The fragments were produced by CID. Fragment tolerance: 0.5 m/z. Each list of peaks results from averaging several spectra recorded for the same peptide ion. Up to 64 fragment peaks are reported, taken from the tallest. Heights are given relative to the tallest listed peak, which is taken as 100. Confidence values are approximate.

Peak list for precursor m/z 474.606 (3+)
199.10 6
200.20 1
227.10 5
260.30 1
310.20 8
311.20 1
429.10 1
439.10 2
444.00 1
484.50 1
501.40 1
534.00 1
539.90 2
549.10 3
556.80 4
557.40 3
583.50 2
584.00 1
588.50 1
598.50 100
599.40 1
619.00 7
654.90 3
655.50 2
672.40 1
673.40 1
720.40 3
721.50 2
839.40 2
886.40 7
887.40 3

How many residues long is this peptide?
It has 12 residues.

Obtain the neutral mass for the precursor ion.
M = (m/z − 1.00728) × 3 = 1420.796 Da.

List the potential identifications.
LIVEKPIGFDYK [99%]

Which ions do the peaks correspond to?
310.20,y2
839.40,y7
549.10,y9++
598.50,y10++
654.90,y11++
227.10,b2
556.80,b10++
199.10,a2

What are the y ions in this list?
y2, y7, y9, y10 and y11.

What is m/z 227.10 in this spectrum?
The annotation at m/z 227.10 is b2, which stands for the first 2 residues (LI), charge 1+.

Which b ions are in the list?
b2 and b10.